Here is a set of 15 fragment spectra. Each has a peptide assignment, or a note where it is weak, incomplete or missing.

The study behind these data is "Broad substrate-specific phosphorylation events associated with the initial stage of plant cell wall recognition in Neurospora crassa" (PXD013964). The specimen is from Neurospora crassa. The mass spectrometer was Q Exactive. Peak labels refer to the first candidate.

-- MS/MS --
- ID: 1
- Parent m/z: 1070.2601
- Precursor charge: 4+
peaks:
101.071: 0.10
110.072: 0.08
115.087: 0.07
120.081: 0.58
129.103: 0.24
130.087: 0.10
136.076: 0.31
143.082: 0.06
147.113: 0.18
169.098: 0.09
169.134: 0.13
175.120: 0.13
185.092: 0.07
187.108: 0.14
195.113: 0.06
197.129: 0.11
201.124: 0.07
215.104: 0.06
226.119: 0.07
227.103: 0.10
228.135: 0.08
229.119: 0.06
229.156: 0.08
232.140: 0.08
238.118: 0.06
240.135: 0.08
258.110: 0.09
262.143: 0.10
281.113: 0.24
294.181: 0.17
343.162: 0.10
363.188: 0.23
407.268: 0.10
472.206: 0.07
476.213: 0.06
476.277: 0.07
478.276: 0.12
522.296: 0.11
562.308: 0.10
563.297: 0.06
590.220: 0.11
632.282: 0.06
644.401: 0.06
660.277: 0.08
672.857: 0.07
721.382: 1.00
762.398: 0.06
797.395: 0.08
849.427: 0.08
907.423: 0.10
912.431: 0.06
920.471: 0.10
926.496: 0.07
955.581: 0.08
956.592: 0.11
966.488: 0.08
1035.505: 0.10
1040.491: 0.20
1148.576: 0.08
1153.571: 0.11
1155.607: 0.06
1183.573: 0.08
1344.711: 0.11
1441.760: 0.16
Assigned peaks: no ion series assigned
Candidate: unassigned

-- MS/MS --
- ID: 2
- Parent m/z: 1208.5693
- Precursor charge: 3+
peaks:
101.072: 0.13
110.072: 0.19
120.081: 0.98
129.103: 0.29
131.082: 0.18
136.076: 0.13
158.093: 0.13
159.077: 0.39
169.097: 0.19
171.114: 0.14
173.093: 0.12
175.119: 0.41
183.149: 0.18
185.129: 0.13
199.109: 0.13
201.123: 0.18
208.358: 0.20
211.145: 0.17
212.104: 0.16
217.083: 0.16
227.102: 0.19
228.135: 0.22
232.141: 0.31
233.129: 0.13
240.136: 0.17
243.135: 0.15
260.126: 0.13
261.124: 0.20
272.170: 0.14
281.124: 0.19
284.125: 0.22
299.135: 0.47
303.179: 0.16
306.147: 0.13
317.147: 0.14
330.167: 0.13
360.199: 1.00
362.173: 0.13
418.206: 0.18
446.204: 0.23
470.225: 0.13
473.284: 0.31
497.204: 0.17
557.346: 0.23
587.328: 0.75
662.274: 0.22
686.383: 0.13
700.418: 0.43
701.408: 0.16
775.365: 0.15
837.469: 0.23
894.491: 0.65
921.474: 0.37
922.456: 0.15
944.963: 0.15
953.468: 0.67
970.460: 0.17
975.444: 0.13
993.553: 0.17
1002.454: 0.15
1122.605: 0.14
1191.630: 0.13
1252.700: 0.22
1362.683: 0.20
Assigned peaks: no ion series assigned
Candidate: unidentified

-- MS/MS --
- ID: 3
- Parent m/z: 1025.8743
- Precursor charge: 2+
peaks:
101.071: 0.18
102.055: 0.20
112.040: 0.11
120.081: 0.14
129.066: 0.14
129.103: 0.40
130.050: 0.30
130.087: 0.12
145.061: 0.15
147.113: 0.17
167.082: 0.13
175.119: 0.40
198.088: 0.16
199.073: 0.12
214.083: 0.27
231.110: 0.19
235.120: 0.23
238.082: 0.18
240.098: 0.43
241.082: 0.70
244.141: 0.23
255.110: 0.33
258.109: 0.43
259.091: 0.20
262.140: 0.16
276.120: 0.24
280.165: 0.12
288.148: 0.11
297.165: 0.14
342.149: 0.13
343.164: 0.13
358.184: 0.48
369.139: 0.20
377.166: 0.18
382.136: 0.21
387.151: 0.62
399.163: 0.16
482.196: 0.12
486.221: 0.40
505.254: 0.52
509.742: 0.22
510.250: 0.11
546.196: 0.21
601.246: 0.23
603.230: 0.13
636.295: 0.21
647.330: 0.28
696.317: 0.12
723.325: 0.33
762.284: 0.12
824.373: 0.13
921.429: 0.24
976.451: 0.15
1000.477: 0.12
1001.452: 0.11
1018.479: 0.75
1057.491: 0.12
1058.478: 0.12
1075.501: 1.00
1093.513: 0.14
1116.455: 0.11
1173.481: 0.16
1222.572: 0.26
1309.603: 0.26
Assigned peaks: 101.07 immonium Q, 120.08 immonium F, 145.06 b2, 175.12 y1, 214.08 b3-H3PO4, 244.14 y2-H3PO4, 358.18 y3-H3PO4, 399.16 b5-H3PO4, 505.25 y4-H3PO4, 509.74 y9-H3PO4^2, 510.25 y9-H3PO4^2+i, 546.20 b6-H3PO4, 603.23 y4, 636.30 y5-H3PO4, 723.33 y6-H3PO4, 824.37 y7-H3PO4, 921.43 y8-H3PO4, 1018.48 y9-H3PO4, 1075.50 y10-H3PO4, 1116.46 y9, 1173.48 y10, 1222.57 y11-H3PO4, 1309.60 y12-H3PO4
Candidate: SGS(ph)QGM(ox)SFGPPTSMFNS(ph)R
Reliability: 0.80
Next best: S(ph)GSQGM(ox)SFGPPTSMFNS(ph)R 0.15
Positional isomers that this scan does not fully resolve.

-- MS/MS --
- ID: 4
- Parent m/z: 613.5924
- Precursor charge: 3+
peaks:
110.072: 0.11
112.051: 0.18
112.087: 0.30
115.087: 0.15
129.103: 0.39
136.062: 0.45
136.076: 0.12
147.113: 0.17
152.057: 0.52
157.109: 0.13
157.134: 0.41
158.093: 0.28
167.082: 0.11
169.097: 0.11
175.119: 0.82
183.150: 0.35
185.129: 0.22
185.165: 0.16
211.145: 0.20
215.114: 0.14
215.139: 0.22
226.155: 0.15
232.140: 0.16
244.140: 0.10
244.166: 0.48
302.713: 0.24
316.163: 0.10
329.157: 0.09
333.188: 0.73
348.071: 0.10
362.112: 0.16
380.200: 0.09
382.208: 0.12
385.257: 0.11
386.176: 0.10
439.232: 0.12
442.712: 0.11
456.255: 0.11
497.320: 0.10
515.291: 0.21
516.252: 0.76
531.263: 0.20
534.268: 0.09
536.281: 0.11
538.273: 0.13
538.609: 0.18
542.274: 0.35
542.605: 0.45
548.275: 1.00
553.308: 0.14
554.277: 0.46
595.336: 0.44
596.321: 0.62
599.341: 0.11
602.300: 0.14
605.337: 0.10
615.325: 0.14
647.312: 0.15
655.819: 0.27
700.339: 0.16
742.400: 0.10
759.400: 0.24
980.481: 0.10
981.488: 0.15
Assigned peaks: no ion series assigned
Candidate: unidentified

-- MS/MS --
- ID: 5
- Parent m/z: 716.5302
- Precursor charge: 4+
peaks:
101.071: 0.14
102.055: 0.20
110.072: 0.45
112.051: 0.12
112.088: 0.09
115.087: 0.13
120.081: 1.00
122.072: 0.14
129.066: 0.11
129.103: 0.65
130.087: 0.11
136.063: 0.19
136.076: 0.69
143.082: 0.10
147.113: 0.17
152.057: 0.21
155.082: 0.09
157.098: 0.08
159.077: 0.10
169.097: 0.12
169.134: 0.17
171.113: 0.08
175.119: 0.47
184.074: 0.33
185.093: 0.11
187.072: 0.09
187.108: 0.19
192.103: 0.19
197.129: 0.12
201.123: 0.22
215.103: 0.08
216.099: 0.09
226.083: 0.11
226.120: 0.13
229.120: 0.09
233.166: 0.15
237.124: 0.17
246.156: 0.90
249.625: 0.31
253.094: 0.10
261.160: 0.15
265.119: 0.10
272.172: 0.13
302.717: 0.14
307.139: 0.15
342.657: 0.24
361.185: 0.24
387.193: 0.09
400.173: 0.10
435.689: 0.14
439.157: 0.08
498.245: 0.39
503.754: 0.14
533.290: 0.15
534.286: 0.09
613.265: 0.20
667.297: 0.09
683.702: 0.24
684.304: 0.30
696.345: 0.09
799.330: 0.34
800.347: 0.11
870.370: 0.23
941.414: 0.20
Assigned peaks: no ion series assigned
Candidate: not identified

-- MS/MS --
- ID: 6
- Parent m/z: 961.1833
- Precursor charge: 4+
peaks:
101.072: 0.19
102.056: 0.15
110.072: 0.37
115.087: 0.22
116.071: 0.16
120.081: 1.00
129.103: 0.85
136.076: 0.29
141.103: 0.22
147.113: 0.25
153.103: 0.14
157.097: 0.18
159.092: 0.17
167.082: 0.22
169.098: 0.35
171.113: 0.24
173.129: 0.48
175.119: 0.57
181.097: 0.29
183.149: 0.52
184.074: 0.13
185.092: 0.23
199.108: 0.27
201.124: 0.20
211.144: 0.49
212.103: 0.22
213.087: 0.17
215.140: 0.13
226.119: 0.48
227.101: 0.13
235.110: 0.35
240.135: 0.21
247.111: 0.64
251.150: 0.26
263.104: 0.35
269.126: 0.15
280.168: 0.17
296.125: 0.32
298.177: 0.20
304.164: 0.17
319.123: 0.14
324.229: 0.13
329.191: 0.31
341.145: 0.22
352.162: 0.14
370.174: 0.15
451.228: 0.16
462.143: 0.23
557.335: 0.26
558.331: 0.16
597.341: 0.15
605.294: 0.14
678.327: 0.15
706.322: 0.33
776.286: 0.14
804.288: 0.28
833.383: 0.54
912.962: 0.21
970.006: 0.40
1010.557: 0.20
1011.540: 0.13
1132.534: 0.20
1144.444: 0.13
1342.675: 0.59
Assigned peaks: no ion series assigned
Candidate: not identified

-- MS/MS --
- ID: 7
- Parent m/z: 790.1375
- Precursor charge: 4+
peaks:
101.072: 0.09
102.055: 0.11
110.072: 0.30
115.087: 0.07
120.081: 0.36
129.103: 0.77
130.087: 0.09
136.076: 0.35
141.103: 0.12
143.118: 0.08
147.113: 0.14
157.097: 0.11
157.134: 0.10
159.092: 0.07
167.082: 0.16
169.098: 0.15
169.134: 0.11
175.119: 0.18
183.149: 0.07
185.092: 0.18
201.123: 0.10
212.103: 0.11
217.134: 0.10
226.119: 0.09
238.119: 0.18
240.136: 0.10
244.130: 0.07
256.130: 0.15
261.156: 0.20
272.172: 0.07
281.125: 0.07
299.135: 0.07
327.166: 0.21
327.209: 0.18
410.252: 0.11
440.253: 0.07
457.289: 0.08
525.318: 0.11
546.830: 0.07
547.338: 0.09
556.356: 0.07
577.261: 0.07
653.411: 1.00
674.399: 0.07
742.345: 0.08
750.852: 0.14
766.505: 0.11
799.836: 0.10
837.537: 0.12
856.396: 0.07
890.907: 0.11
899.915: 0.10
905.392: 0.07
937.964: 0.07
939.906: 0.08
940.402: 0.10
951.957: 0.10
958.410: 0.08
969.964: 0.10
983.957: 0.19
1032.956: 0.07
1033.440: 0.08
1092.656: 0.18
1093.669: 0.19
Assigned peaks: no ion series assigned
Candidate: no confident match

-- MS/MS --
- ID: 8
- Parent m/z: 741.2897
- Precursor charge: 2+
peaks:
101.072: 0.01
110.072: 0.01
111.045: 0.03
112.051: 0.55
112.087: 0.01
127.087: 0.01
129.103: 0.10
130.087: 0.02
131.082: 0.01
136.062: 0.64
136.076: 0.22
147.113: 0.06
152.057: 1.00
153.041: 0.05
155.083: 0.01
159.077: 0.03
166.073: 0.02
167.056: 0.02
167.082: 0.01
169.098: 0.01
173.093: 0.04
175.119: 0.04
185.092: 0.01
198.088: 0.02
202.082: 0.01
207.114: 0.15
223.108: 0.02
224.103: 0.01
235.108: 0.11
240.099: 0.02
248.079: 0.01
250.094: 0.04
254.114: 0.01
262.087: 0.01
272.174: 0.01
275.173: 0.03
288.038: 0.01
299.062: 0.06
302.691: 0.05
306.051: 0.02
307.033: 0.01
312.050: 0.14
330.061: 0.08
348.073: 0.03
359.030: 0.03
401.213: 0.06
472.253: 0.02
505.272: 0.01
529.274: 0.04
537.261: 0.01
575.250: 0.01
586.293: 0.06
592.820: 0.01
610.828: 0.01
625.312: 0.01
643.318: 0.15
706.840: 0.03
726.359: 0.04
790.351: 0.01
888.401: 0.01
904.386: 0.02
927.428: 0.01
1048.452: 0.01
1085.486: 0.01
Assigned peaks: 129.10 y1-H2O, 130.09 y1-NH3, 136.08 immonium Y, 147.11 y1, 207.11 a2, 235.11 b2, 262.09 internal M(ox)GG, 275.17 y3, 401.21 y5-H3PO4, 472.25 y6-H3PO4, 529.27 y7-H3PO4, 575.25 y14-H3PO4^2, 586.29 y8-H3PO4, 643.32 y9-H3PO4, 790.35 y10-H3PO4, 904.39 y11-H3PO4, 1048.45 y13-H3PO4
Candidate: YATGSNM(ox)GGGAGS(ph)GAK
Reliability: 0.99
Next best: none
Mods: oxidation on M7 and phosphorylation on S13 | Calculated mass: 1480.5654 Da | Precursor error: -0.4 ppm

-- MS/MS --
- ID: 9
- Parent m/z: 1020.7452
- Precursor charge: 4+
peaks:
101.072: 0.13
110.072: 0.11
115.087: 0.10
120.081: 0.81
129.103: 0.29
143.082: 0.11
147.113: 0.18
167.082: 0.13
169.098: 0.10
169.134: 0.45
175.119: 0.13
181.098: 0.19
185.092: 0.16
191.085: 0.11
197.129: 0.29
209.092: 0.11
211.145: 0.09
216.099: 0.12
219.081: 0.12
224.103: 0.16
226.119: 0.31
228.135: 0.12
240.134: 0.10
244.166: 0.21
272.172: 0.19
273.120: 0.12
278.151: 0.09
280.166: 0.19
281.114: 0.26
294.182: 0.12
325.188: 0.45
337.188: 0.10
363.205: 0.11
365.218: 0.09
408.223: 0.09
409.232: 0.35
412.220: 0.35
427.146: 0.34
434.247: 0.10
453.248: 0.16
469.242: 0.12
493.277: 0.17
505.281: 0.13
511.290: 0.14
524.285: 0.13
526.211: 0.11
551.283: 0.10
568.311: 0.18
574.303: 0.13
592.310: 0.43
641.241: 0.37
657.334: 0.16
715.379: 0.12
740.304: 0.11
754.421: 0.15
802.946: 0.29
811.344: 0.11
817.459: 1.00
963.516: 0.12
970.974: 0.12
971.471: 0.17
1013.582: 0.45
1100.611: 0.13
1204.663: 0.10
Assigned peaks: no ion series assigned
Candidate: unassigned

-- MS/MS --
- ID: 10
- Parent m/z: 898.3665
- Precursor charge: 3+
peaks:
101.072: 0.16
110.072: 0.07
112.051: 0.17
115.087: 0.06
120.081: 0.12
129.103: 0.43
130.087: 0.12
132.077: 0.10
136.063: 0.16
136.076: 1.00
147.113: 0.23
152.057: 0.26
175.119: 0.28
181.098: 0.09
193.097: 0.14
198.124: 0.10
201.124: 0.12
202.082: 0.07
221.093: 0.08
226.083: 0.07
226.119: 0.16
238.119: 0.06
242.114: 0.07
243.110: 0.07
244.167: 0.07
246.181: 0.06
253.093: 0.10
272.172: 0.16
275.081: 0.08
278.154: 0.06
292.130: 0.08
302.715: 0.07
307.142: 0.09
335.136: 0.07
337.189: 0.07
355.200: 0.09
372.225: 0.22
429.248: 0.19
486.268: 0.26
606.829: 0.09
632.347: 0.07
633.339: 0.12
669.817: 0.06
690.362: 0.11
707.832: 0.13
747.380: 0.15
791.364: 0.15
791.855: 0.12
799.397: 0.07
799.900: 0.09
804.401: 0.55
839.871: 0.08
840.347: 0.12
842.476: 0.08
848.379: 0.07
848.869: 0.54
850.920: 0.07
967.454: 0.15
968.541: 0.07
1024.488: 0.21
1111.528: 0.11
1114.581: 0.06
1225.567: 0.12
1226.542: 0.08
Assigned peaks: no ion series assigned
Candidate: no confident match

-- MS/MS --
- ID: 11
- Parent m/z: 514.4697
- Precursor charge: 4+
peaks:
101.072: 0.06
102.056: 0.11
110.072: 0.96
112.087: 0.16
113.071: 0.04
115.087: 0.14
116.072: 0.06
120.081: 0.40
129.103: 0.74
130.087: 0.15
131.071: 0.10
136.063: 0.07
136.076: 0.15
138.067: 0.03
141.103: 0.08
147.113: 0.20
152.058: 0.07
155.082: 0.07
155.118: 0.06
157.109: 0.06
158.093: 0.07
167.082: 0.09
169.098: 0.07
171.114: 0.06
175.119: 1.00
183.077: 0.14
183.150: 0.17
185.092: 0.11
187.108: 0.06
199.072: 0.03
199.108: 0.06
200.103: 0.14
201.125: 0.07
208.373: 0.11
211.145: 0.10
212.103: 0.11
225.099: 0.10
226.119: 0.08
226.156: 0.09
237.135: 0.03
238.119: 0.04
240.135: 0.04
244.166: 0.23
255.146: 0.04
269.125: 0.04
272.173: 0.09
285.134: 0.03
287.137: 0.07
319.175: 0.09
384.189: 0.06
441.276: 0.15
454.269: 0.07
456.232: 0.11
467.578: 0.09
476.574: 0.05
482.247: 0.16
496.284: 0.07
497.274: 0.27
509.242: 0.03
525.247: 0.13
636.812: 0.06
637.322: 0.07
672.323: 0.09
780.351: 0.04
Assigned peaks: no ion series assigned
Candidate: unidentified

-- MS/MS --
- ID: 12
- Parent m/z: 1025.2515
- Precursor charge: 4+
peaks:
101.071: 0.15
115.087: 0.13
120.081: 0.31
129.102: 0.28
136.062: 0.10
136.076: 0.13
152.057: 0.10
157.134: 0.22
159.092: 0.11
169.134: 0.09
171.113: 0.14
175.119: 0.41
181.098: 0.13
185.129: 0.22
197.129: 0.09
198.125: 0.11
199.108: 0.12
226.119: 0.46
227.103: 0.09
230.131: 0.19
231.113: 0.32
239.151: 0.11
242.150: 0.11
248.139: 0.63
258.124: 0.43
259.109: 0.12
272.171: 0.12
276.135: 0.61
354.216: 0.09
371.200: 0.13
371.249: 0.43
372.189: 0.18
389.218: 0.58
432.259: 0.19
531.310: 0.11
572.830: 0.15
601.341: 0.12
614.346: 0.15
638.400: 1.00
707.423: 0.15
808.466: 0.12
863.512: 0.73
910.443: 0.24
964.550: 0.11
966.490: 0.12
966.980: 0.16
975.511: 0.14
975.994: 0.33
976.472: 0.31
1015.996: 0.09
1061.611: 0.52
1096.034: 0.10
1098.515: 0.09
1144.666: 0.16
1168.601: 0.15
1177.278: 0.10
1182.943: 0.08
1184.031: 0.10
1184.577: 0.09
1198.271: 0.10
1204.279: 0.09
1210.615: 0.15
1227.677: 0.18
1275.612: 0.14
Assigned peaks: no ion series assigned
Candidate: unassigned

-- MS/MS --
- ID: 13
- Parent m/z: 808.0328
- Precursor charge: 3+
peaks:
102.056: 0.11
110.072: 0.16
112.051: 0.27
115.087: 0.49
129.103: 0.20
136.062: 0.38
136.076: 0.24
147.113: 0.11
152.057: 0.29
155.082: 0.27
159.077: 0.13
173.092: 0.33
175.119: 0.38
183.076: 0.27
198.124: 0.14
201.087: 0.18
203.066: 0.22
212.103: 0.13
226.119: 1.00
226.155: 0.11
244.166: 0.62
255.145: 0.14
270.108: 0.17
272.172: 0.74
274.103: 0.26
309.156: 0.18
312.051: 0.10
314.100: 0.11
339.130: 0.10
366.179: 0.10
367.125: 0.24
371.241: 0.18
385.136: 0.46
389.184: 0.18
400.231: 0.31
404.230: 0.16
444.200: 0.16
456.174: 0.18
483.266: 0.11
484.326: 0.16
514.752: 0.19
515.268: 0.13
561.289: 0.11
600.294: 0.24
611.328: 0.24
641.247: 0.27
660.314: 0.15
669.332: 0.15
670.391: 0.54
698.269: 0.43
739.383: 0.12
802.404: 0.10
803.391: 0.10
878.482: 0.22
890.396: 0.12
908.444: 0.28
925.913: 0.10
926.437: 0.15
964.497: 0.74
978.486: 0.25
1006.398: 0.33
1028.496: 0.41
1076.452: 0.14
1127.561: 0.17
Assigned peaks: no ion series assigned
Candidate: none found

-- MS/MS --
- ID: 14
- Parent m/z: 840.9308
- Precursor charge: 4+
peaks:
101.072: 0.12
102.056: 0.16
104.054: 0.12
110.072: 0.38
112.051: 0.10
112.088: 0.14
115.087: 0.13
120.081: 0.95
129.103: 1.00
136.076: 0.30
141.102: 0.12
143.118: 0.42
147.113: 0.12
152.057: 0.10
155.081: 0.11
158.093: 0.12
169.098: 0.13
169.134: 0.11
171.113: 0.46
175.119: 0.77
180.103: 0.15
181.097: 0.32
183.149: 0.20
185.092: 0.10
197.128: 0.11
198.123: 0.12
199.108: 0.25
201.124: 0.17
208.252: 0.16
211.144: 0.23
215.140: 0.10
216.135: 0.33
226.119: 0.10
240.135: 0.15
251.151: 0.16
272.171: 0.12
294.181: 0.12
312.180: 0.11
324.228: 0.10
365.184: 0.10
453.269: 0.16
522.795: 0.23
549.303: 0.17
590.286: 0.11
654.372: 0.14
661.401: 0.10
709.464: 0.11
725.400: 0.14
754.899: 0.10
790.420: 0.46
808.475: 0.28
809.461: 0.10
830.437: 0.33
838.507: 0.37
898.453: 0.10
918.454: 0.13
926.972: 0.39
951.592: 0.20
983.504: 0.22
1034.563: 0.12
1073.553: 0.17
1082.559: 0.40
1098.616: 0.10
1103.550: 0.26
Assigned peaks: no ion series assigned
Candidate: no confident match

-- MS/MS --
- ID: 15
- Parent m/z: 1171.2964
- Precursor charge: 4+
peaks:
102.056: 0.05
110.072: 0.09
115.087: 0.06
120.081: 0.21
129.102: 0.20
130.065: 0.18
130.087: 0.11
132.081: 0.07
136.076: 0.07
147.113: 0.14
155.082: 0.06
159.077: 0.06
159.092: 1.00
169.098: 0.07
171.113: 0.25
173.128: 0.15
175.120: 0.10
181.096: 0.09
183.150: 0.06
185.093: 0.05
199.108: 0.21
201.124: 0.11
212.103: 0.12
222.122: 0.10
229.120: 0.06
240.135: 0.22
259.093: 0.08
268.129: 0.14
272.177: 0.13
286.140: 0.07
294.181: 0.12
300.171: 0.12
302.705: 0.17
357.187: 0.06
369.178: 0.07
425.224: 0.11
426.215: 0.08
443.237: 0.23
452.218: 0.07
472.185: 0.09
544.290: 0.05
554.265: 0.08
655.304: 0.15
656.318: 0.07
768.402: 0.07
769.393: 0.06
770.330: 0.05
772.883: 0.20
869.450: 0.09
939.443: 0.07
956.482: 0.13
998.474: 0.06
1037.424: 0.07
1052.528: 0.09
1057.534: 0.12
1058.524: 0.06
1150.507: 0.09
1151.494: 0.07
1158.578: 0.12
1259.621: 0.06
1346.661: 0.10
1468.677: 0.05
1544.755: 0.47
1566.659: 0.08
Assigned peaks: no ion series assigned
Candidate: unassigned